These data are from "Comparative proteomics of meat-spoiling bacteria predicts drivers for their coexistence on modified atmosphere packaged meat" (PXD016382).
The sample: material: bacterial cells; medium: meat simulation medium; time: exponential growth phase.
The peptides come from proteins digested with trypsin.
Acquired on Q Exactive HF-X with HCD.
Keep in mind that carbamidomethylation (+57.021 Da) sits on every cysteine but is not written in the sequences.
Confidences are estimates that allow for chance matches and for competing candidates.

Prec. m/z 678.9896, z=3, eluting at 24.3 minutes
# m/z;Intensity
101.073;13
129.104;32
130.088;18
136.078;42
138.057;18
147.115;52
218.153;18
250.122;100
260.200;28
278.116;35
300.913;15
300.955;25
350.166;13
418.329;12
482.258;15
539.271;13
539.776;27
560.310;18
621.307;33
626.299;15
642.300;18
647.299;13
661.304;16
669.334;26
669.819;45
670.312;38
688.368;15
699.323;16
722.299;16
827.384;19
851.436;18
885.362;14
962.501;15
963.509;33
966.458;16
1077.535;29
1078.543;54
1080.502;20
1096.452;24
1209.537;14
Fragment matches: {"y(1)": 147.12, "imm. Y": 136.08, "y(1)-H2O": 129.10, "y(9)": 1080.50, "b(7)": 827.38, "y(1)-NH3": 130.09, "b(5)": 642.30, "y(7)": 851.44, "y(5)": 560.31, "y(2)": 218.15, "y(8)": 966.46, "b(6)": 699.32, "y(6)": 688.37, "imm. Q": 101.07, "b(6)^2+": 350.17}
Top candidate: ERQNNGQQNDYQENVAK [0.99]
Modifications: none
Monoisotopic mass: 2033.9151 Da
Precursor error: +15.6 ppm
Matched intensity: 33%
Protein: Cation-translocating P-type ATPase (RAK27_03330, A0AAW9JVL0)
Measured neutral mass: 2033.947 Da